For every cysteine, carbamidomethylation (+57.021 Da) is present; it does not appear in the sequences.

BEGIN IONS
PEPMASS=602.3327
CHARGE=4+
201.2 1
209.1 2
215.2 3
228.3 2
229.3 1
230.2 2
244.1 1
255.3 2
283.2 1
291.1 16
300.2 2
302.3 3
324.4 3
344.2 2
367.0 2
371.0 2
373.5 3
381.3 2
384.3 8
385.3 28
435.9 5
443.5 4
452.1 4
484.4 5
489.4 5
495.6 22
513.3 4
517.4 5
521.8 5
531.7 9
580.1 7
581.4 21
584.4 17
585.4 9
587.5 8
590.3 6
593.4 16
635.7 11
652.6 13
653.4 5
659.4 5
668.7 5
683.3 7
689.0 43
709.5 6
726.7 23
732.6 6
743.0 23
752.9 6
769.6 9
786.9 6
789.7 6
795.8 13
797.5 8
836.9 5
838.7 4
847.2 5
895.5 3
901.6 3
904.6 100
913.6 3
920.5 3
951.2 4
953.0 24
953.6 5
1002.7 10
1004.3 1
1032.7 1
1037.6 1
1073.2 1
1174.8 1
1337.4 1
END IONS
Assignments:
y3 +LSR(+10) 385.3
y4 +V 484.4
y5 +P 581.4
y5^2+ 291.1
y7 +VD 795.8
y9 +IE 1037.6
y18^3+ 689.0
b16^2+ 913.6
y13-18^2+ 769.6
b3-18 324.4
b16-18^2+ 904.6
b17-18^2+ 953.0
b18-18^2+ 1002.7
Ranking:
1. EVLPEIAVMHHLIEVDPVLSR(+10): tentative

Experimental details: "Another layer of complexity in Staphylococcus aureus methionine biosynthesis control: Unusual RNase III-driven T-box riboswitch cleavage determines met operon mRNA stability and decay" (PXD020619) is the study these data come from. Sample: Staphylococcus aureus subsp. aureus str. Newman. Sample conditions: strain: Newman; material: cells; medium: chemically defined medium without methionine; treatment: methionine addition after methionine deprivation; dose: 10 mM methionine. Enzymatic digestion was performed using trypsin. Fragment m/z values are accurate only to about 0.5.